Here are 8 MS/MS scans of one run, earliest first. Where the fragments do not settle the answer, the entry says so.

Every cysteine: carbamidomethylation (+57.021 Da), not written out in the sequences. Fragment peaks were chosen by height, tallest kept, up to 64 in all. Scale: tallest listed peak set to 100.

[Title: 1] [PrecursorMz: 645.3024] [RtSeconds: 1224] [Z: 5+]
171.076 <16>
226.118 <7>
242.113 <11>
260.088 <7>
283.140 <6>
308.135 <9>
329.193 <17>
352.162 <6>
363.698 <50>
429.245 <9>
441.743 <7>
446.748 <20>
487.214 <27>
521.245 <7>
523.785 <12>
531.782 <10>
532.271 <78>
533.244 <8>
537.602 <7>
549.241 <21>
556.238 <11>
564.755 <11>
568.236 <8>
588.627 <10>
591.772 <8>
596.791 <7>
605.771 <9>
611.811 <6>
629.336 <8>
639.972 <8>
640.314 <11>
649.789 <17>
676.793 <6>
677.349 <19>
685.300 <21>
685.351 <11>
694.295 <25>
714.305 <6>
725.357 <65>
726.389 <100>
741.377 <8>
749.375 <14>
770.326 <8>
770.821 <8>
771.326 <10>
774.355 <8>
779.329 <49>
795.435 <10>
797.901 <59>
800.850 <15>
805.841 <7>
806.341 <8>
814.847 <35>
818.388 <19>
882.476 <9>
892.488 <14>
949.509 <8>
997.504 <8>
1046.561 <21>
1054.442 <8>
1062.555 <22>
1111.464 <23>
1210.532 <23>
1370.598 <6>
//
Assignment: no confident match

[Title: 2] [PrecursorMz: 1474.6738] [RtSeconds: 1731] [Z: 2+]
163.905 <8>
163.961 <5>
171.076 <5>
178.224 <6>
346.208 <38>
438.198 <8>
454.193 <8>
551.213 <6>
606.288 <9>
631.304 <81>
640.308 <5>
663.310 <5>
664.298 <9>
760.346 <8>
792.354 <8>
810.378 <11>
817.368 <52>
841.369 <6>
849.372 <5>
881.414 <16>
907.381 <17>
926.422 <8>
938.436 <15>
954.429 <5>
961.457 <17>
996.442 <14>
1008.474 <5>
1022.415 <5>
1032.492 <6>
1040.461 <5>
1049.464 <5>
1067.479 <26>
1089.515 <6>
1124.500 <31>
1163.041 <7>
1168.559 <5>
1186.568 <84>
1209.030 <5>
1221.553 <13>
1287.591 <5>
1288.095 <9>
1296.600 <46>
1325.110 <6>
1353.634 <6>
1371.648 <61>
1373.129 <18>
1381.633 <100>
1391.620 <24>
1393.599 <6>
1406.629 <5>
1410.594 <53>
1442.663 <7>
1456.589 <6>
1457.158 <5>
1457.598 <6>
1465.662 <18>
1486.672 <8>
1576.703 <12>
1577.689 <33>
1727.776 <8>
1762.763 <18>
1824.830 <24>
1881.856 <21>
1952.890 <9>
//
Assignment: GEP(ox)GPP(ox)GPAGFAGPP(ox)GADGQP(ox)GAKGEP(ox)GDAGAK
Confidence in the match: 70%
Annotated peaks:
171.076 → internal P(ox)G
346.208 → y4
438.198 → internal P(ox)GPP(ox)G
454.193 → b5
631.304 → y7
760.346 → y8
792.354 → b9
817.368 → y9
849.372 → b10
996.442 → b11
1049.464 → b12-H2O
1067.479 → b12
1124.500 → b13
1163.041 → y26 2+
1168.559 → y13-H2O
1186.568 → y13
1221.553 → b14
1287.591 → y29-H2O 2+
1288.095 → y29-NH3 2+
1296.600 → y29 2+
1325.110 → y30 2+
1353.634 → y15-H2O
1371.648 → y15
1373.129 → y31-NH3 2+
1381.633 → y31 2+
1391.620 → b16
1465.662 → prec-H2O 2+
1486.672 → y16
1577.689 → b18
1727.776 → y19
1762.763 → b20
1824.830 → y20
1881.856 → y21
1952.890 → y22

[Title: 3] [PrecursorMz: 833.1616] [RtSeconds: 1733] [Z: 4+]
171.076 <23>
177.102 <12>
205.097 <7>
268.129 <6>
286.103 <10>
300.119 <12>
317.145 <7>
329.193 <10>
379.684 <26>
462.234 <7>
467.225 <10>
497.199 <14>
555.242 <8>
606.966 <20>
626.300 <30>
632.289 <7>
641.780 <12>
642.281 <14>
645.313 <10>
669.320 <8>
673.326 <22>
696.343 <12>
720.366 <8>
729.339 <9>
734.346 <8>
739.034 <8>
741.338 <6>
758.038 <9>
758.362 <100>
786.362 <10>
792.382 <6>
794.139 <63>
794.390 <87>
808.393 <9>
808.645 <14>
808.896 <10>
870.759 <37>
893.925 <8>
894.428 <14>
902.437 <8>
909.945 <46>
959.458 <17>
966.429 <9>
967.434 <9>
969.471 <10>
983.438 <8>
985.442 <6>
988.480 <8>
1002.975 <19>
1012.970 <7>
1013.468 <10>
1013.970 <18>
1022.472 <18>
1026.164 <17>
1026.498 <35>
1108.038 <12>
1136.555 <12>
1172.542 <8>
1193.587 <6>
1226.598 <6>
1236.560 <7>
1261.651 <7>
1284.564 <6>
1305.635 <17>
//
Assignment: VGPP(ox)GPAGAP(ox)GPAGPLGEP(ox)GKEGP(ox)PGLRGDP(ox)GSHGR
Confidence in the match: 20%
Other contenders: VGP(ox)PGPAGAP(ox)GPAGPLGEP(ox)GKEGPP(ox)GLRGDP(ox)GSHGR, probability 20%
Localization is not certain.
Annotated peaks under the best match:
268.129 → internal GPP(ox)
286.103 → internal GDP(ox)
300.119 → internal GEP(ox)
467.225 → internal P(ox)GPAGA
606.966 → y18 3+
626.300 → y6
696.343 → y14 2+
720.366 → b9
739.034 → y22 3+
758.038 → y23 3+
794.139 → y34 4+
794.390 → y34 4+ iso1
808.393 → y35 4+
808.645 → y35 4+ iso1
808.896 → y35 4+ iso2
870.759 → y27 3+
909.945 → y18 2+
969.471 → y31 3+
988.480 → y32 3+
1002.975 → y20 2+
1026.164 → y33 3+
1026.498 → y33 3+ iso1
1108.038 → y22 2+
1136.555 → y23 2+
1305.635 → y27 2+

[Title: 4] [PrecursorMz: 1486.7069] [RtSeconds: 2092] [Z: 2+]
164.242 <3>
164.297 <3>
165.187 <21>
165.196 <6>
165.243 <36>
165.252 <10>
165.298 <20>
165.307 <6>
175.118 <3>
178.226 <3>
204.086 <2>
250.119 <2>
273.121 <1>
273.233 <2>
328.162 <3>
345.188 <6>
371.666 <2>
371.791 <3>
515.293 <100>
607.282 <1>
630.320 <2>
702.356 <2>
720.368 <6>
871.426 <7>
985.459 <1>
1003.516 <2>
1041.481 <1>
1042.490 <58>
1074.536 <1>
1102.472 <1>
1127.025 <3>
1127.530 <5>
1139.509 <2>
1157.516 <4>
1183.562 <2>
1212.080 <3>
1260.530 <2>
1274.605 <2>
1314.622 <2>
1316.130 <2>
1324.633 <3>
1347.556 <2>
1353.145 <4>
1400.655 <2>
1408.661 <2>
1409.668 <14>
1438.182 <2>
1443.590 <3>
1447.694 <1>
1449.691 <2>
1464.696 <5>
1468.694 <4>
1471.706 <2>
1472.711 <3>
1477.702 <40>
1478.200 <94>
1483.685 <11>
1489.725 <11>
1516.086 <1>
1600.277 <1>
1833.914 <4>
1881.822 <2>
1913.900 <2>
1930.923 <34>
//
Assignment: GPP(ox)GPQGLP(ox)GLAGTAGEP(ox)GRDGNPGSDGLP(ox)GR
Confidence in the match: 40%
Annotated peaks:
175.118 → y1
250.119 → b3-H2O
328.162 → y3-NH3
345.188 → y3
515.293 → y5
607.282 → b7
630.320 → y6
702.356 → b8-H2O
720.368 → b8
871.426 → y9
985.459 → y10
1003.516 → b11
1042.490 → y11
1127.025 → y24 2+
1127.530 → y24 2+ iso1
1139.509 → y12-H2O
1157.516 → y12
1183.562 → y25 2+
1212.080 → y26 2+
1314.622 → b29 2+
1316.130 → y28-NH3 2+
1324.633 → y28 2+
1353.145 → y29 2+
1400.655 → y30-H2O 2+
1409.668 → y30 2+
1449.691 → y31-NH3 2+
1471.706 → b17-H2O
1472.711 → b17-NH3
1477.702 → prec-H2O 2+
1478.200 → prec-NH3 2+
1483.685 → y15
1489.725 → b17
1881.822 → y20-NH3
1913.900 → b21-NH3
1930.923 → b21

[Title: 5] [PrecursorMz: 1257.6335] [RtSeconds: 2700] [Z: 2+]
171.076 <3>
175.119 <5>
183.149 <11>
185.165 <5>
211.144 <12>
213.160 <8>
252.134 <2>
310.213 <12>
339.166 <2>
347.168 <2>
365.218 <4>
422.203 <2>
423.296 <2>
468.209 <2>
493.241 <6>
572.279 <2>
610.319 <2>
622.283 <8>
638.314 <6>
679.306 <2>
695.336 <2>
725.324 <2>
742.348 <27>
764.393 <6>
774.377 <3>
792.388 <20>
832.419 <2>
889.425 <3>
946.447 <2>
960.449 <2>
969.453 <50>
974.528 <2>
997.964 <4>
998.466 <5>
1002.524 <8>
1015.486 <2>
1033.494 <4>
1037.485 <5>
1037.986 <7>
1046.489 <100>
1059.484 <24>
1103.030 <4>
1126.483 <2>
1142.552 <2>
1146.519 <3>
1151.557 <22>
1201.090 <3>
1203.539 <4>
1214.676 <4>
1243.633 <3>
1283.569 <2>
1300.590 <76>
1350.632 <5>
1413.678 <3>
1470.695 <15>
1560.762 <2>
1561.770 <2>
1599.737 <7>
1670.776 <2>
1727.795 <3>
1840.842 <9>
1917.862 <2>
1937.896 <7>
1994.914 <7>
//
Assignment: IVPLPGPP(ox)GAEGLPGSP(ox)GFP(ox)GPQGDR
Confidence in the match: 75%
Annotated peaks:
171.076 → internal P(ox)G
175.119 → y1
183.149 → internal PL-CO
185.165 → a2
211.144 → internal PL
213.160 → b2
252.134 → internal PGP
310.213 → b3
339.166 → internal PP(ox)GA
347.168 → y3
365.218 → internal PLPG
422.203 → internal PGPP(ox)G
423.296 → b4
468.209 → internal PP(ox)GAE
493.241 → internal PGPP(ox)GA
572.279 → y5
725.324 → y7-NH3
742.348 → y7
960.449 → y20-H2O 2+
969.453 → y20 2+
997.964 → y21 2+
998.466 → y21 2+ iso1
1037.485 → y22-H2O 2+
1037.986 → y22-NH3 2+
1046.489 → y22 2+
1059.484 → y10
1103.030 → y23 2+
1142.552 → y24-H2O 2+
1146.519 → y11
1151.557 → y24 2+
1201.090 → y25 2+
1203.539 → y12
1214.676 → b13
1283.569 → y13-NH3
1300.590 → y13
1413.678 → y14
1470.695 → y15
1599.737 → y16
1670.776 → y17
1727.795 → y18
1840.842 → y19
1937.896 → y20
1994.914 → y21

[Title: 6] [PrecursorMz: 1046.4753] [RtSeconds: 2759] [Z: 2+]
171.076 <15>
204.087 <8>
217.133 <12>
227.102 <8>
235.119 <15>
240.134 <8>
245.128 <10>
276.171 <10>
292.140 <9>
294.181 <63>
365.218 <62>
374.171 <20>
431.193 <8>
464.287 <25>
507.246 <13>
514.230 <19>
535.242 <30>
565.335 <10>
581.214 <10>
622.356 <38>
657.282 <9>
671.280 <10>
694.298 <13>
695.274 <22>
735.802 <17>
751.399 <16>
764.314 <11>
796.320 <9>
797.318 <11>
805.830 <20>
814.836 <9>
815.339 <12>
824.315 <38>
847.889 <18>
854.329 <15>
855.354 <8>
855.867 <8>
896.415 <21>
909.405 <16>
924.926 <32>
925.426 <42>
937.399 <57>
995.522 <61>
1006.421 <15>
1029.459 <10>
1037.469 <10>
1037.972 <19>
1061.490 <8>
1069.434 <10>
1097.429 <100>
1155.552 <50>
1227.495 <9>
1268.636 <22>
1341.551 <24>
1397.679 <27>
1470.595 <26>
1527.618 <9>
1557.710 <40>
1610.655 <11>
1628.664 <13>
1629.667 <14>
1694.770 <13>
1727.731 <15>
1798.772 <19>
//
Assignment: GWGPHCEICPFQ(deam)GTVAFK
Confidence in the match: 99%
Modified residues: deamidation on Q12; Intensity explained: 87%
Annotated peaks:
217.133 → internal PF-CO
235.119 → internal PH
245.128 → internal PF
276.171 → y2-H2O
292.140 → internal GPH
294.181 → y2
365.218 → y3
374.171 → internal PFQ(deam)
431.193 → internal PFQ(deam)G
464.287 → y4
507.246 → a5
535.242 → b5
565.335 → y5
622.356 → y6
671.280 → b11 2+
695.274 → b6
735.802 → b12 2+
751.399 → y7
764.314 → b13 2+
796.320 → a7
805.830 → b14-H2O 2+
814.836 → b14 2+
815.339 → b14 2+ iso1
824.315 → b7
847.889 → y14 2+
896.415 → y15 2+
909.405 → a8
924.926 → y16 2+
925.426 → y16 2+ iso1
937.399 → b8
995.522 → y9
1037.469 → prec-H2O 2+
1037.972 → prec-NH3 2+
1069.434 → a9
1097.429 → b9
1155.552 → y10
1268.636 → y11
1341.551 → b11
1397.679 → y12
1470.595 → b12
1527.618 → b13
1557.710 → y13
1610.655 → b14-H2O
1628.664 → b14
1629.667 → b14 iso1
1694.770 → y14
1727.731 → b15
1798.772 → b16

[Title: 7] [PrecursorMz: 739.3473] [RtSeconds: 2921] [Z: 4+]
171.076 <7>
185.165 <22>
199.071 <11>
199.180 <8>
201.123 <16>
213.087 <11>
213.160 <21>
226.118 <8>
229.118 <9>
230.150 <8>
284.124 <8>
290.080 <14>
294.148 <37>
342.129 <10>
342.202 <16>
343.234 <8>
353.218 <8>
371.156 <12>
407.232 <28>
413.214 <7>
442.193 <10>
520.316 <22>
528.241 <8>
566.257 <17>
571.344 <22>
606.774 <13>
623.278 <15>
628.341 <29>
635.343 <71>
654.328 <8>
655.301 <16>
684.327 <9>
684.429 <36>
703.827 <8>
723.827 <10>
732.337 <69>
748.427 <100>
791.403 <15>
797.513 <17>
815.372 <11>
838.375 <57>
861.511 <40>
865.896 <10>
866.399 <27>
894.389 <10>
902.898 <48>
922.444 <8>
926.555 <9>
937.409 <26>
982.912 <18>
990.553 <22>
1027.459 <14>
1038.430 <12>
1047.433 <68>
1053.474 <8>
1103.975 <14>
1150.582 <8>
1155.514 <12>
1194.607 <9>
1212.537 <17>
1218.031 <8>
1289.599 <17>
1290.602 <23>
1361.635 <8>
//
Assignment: GPEGPQGPP(ox)GHQGPPGPDECEILDIIM(ox)K
Confidence in the match: 65%
Annotated peaks:
171.076 → internal P(ox)G
201.123 → internal LD-CO
213.087 → internal PD
226.118 → internal PQ
229.118 → internal LD
230.150 → y2-CH4SO
284.124 → b3
290.080 → internal EC
294.148 → y2
342.129 → internal PDE
342.202 → internal ILD
343.234 → y3-CH4SO
407.232 → y3
520.316 → y4
566.257 → b6
571.344 → y5-CH4SO
606.774 → b13 2+
623.278 → b7
635.343 → y5
655.301 → b14 2+
684.429 → y6-CH4SO
703.827 → b15 2+
723.827 → b16-NH3 2+
732.337 → b16 2+
748.427 → y6
797.513 → y7-CH4SO
815.372 → b9-H2O
838.375 → b18 2+
861.511 → y7
894.389 → b19-NH3 2+
902.898 → b19 2+
926.555 → y8-CH4SO
982.912 → b20 2+
990.553 → y8
1027.459 → b11
1038.430 → b21-H2O 2+
1047.433 → b21 2+
1103.975 → b22 2+
1150.582 → y9
1155.514 → b12
1212.537 → b13
1218.031 → b24 2+

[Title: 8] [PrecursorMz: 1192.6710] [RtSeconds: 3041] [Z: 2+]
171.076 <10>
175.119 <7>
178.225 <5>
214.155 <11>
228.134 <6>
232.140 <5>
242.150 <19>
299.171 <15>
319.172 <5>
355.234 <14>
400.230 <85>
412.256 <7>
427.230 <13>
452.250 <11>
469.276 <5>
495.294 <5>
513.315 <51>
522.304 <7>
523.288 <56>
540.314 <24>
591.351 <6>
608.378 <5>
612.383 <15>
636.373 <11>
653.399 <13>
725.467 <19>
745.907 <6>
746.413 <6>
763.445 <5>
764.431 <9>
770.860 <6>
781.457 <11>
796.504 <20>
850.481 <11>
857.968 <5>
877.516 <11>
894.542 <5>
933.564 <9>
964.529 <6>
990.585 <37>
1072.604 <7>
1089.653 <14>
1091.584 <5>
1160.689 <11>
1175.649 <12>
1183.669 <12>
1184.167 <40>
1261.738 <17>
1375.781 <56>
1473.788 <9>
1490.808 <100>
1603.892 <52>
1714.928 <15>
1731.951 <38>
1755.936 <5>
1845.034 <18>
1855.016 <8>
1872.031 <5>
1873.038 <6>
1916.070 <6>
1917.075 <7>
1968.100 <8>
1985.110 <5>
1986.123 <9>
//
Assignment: QLINALQIN(deam)NTAVGHALVLPAGR
Confidence in the match: 95%
Modified residues: deamidation on N9; Intensity explained: 92%
Annotated peaks:
175.119 → y1
214.155 → a2
228.134 → internal IN
232.140 → y2
242.150 → b2
299.171 → internal INA
355.234 → b3
400.230 → y4
412.256 → internal LINA
427.230 → internal NALQ
452.250 → b4-NH3
469.276 → b4
513.315 → y5
522.304 → b5-H2O
523.288 → b5-NH3
540.314 → b5
612.383 → y6
636.373 → b6-NH3
653.399 → b6
725.467 → y7
745.907 → y15 2+
746.413 → y15 2+ iso1
763.445 → b7-H2O
764.431 → b7-NH3
781.457 → b7
796.504 → y8
857.968 → y17-NH3 2+
877.516 → b8-NH3
894.542 → b8
933.564 → y9
990.585 → y10
1089.653 → y11
1160.689 → y12
1183.669 → prec-H2O 2+
1184.167 → prec-NH3 2+
1261.738 → y13
1375.781 → y14
1473.788 → y15-NH3
1490.808 → y15
1603.892 → y16
1714.928 → y17-NH3
1731.951 → y17
1755.936 → b17-NH3
1845.034 → y18
1855.016 → b18-NH3
1872.031 → b18
1873.038 → b18 iso1
1916.070 → y19
1917.075 → y19 iso1
1968.100 → b19-NH3
1985.110 → b19
1986.123 → b19 iso1

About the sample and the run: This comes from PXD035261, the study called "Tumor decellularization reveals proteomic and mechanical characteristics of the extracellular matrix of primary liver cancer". Sample source (organism): Homo sapiens. For digestion, trypsin was used. Instrument and fragmentation method: Orbitrap Fusion Lumos, HCD.